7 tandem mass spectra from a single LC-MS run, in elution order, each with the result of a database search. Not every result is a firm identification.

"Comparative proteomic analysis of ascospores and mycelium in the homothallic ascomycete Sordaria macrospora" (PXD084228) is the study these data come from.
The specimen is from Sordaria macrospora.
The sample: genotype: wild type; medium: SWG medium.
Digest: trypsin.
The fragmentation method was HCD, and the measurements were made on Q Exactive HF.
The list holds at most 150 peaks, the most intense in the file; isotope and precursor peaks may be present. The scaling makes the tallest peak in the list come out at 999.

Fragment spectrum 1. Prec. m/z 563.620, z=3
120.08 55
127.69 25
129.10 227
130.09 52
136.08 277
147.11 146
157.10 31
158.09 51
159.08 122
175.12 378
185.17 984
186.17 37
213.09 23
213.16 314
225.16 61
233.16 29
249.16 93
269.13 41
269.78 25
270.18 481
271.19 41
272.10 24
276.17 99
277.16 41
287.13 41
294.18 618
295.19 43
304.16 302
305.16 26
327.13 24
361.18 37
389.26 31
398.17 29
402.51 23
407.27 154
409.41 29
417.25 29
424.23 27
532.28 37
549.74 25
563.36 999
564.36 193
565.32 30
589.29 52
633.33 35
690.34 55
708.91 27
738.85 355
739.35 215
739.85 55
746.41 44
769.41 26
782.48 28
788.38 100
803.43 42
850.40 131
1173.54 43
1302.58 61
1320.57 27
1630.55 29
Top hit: IVASEDRDLTVE[+57.0215]ER
Reliability: 30%
Next best: IVASEDRD[+57.0215]LTVEER 10%; IVASED[+57.0215]RDLTVEER 10%; IVASE[+57.0215]DRDLTVEER 10%; anything else 40%
Same sequence; the site is what is uncertain.
Peak identities (best match): 175.12 = y1 +R | 304.16 = y2 +E | 589.29 = y4 +VE[+57.0215] | 690.34 = y5 +T | 803.43 = y6 +L | 738.85 = y12^2 | 788.38 = y13^2 +V | 213.16 = b2 +IV | 158.09 = y1-NH3 | 287.13 = y2-NH3 | 185.17 = a2 | 159.08 = internal AS | 186.17 = a2 M+1 | 305.16 = y2 M+1 | 739.35 = y12^2 M+1 | 739.85 = y12^2 M+2

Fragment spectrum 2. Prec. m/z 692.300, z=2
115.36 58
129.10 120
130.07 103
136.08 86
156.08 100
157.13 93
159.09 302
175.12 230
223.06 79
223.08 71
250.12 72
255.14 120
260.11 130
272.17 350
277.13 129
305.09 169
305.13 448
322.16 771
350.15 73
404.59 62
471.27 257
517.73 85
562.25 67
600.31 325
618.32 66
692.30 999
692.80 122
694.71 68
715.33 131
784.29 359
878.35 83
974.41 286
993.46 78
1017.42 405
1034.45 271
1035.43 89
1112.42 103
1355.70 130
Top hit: WYPAEDEAQPR and a sodium ion in place of a proton (+21.982 Da), position not fixed by the fragments
Reliability: 90%
Peak identities: 175.12 = y1 +R | 272.17 = y2 +P | 471.27 = y4 +AQ | 600.31 = y5 +E | 715.33 = y6 +D | 1034.45 = y9 +PAE[+21.9819] | 517.73 = y9^2 | 350.15 = b2 +WY | 784.29 = b6 | 1112.42 = b9 +EAQ | 255.14 = y2-NH3 | 1017.42 = y9-NH3 | 322.16 = a2 | 692.30 = precursor^2 | 136.08 = imm(Y) | 159.09 = imm(W) | 692.80 = precursor^2 M+1

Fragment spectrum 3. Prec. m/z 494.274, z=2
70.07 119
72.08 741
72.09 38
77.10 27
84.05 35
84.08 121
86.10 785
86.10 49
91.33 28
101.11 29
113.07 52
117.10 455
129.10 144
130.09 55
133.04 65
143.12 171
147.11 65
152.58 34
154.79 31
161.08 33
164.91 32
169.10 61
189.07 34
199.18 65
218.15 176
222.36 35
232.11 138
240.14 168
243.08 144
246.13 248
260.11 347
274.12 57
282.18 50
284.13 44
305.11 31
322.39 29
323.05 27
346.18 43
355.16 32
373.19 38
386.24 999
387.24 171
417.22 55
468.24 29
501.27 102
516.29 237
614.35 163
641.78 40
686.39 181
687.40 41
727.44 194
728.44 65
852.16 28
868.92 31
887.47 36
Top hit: VC[+57.0215]LLDPAAK isolated at M+1
Reliability: 99%
Peak identities: 147.11 = y1 +K | 218.15 = y2 +A | 386.24 = y4 +PA | 501.27 = y5 +D | 614.35 = y6 +L | 727.44 = y7 +L | 887.47 = y8 +C[+57.0215] | 260.11 = b2 +VC[+57.0215] | 373.19 = b3 +L | 129.10 = y1-H2O | 130.09 = y1-NH3 | 232.11 = a2 | 169.10 = internal PA | 240.14 = internal PAA | 246.13 = internal C[+57.0215]L-CO | 274.12 = internal C[+57.0215]L | 284.13 = internal DPA | 355.16 = internal DPAA | 70.07 = imm(P) | 72.08 = imm(V) | 84.08 = imm(K-NH3) | 86.10 = imm(L/I) | 101.11 = imm(K) | 133.04 = imm(C(cam)) | 387.24 = y4 M+1 | 728.44 = y7 M+1

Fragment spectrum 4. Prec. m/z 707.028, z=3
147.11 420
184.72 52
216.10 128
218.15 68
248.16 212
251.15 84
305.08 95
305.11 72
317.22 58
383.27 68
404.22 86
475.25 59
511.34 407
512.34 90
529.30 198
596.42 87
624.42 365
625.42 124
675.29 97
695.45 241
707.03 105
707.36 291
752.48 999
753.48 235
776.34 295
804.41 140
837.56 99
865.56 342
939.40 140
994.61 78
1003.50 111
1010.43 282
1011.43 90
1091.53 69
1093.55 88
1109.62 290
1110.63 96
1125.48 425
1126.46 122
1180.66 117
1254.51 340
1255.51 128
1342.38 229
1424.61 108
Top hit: not identified

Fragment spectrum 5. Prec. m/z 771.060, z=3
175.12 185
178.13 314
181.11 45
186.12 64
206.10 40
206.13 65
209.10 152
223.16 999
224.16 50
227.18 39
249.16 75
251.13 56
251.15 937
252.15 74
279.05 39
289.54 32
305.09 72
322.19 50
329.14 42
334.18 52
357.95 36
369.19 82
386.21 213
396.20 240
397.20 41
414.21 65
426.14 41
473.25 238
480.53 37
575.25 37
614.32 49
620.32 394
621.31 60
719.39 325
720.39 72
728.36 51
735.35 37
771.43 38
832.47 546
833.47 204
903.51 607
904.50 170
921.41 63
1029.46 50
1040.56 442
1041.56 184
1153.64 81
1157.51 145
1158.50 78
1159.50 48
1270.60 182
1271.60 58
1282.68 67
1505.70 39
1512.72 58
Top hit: HLYSLNANDEIHALVFSPNR isolated at M+1
Reliability: 55%
Next best: HLYSLNAN[+0.9840]DEIHALVFSPNR 30%; anything else 15%
The extra dalton could be deamidation or an isotope peak.
Peak identities (best match): 175.12 = y1 +R | 386.21 = y3 +PN | 473.25 = y4 +S | 620.32 = y5 +F | 719.39 = y6 +V | 832.47 = y7 +L | 903.51 = y8 +A | 1040.56 = y9 +H | 1153.64 = y10 +I | 1282.68 = y11 +E | 251.15 = b2 +HL | 414.21 = b3 +Y | 251.13 = b4^2 +S | 614.32 = b5 +L | 728.36 = b6 +N | 1157.51 = b10 | 1270.60 = b11 +I | 369.19 = y3-NH3 | 396.20 = b3-H2O | 223.16 = a2 | 181.11 = internal HA-CO | 209.10 = internal HA | 334.18 = internal VFS | 224.16 = a2 M+1 | 252.15 = b2 M+1 | 397.20 = b3-H2O M+1 | 720.39 = y6 M+1 | 833.47 = y7 M+1 | 904.50 = y8 M+1 | 1041.56 = y9 M+1 | 1271.60 = b11 M+1

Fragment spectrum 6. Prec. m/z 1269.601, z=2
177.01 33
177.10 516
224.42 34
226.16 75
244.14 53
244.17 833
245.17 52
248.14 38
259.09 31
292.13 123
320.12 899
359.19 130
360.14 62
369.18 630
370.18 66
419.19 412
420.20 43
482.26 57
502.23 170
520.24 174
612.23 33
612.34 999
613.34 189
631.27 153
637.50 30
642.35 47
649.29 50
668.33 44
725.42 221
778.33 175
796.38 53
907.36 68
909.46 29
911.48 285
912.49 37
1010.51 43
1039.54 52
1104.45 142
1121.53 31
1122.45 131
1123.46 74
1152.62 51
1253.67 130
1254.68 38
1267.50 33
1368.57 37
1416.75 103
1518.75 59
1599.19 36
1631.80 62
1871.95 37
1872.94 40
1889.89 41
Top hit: [+57.0215]-FDVTEEENTYTLQGELPGVDPK
Reliability: 70%
Next best: anything else 30%
Peak identities: 244.17 = y2 +PK | 359.19 = y3 +D | 612.34 = y6 +PGV | 725.42 = y7 +L | 911.48 = y9 +GE | 1039.54 = y10 +Q | 1152.62 = y11 +L | 1253.67 = y12 +T | 1416.75 = y13 +Y | 1631.80 = y15 +NT | 1889.89 = y17 +EE | 320.12 = b2 +[+57.0215]-FD | 419.19 = b3 +V | 520.24 = b4 +T | 649.29 = b5 +E | 778.33 = b6 +E | 907.36 = b7 +E | 1122.45 = b9 +NT | 226.16 = y2-H2O | 502.23 = b4-H2O | 631.27 = b5-H2O | 1104.45 = b9-H2O | 1267.50 = b10-H2O | 1368.57 = b11-H2O | 177.10 = a1 | 292.13 = a2 | 259.09 = internal EE | 360.14 = internal TEE | 369.18 = internal PGVD | 245.17 = y2 M+1 | 370.18 = internal PGVD M+1 | 420.20 = b3 M+1 | 613.34 = y6 M+1 | 912.49 = y9 M+1 | 1123.46 = b9 M+1 | 1254.68 = y12 M+1

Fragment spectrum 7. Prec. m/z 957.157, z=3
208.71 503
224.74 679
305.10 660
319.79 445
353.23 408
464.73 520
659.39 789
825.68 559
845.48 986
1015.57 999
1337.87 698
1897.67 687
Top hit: ELMSTGAFSLDQLM[+15.9949]ELAGLSVSQVVAR isolated at M+1
Reliability: 35%
Next best: ELM[+15.9949]STGAFSLDQLMELAGLSVSQVVAR isolated at M+1 25%; anything else 40%
Same sequence; the site is what is uncertain.
Peak identities (best match): 659.39 = y6 | 845.48 = y8 +SV | 1015.57 = y10 +GL